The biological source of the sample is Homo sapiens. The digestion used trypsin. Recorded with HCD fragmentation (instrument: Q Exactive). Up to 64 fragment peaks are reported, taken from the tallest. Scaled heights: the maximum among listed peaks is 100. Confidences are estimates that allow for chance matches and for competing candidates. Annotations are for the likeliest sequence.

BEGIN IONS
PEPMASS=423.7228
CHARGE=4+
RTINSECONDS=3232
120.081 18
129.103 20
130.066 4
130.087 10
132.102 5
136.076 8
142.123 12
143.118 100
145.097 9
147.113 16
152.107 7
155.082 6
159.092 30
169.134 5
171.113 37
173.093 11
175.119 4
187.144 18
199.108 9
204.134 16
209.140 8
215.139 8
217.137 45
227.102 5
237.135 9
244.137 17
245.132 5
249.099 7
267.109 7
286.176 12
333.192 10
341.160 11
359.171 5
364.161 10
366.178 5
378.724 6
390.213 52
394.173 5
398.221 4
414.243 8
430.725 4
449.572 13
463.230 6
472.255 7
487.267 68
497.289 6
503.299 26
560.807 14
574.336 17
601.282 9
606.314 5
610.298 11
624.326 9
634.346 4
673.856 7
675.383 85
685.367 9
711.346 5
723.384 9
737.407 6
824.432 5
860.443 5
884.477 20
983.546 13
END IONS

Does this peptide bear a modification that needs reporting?
No reportable modification.

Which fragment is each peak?
147.113 y1 +K, 333.192 y2 +W, 390.213 y3 +G, 487.267 y4 +P, 244.137 y4^2, 624.326 y5 +H, 737.407 y6 +I, 884.477 y7 +F, 983.546 y8 +V, 560.807 y9^2 +H, 673.856 y11^2 +PE, 449.572 y11^3, 245.132 b2 +ML, 129.103 y1-H2O, 130.087 y1-NH3, 217.137 a2, 341.160 internal PGW, 364.161 internal PEH, 366.178 internal EHV, 398.221 internal FIH, 463.230 internal PEHV, 497.289 internal HVFI, 610.298 internal PEHVF, 723.384 internal PEHVFI, 120.081 imm F, 159.092 imm W

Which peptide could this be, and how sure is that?
* MLTPEHVFIHPGWK: 99%